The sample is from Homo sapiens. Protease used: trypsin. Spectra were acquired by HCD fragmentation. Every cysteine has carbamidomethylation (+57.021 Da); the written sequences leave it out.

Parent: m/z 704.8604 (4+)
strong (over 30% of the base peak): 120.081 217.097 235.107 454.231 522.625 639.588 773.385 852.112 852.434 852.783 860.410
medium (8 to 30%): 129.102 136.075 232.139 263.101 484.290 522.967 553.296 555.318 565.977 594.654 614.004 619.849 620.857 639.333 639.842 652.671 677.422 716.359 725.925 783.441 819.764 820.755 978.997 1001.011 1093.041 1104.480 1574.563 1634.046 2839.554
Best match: FDPSGKGKGKAGRVDLVDESGYVSGYK
Match confidence: 90%
Mods: none; Formula: C124H194N34O41; Monoisotopic mass: 2815.4141 Da; Precursor error: -0.6 ppm; Intensity explained: 44%; Bonds covered: 8 of 26; Species: Homo sapiens
Assigned peaks: 120.081 = immonium F; 852.112 = y(25)^3+; 235.107 = a(2); 773.385 = y(7); 860.410 = y(8); 454.231 = y(4); 553.296 = y(5); 716.359 = y(6); 129.102 = y(1)-18; 819.764 = y(24)^3+; 1104.480 = y(10); 263.101 = b(2); 136.075 = immonium Y; 639.333 = y(25)^4+; 978.997 = b(19)^2+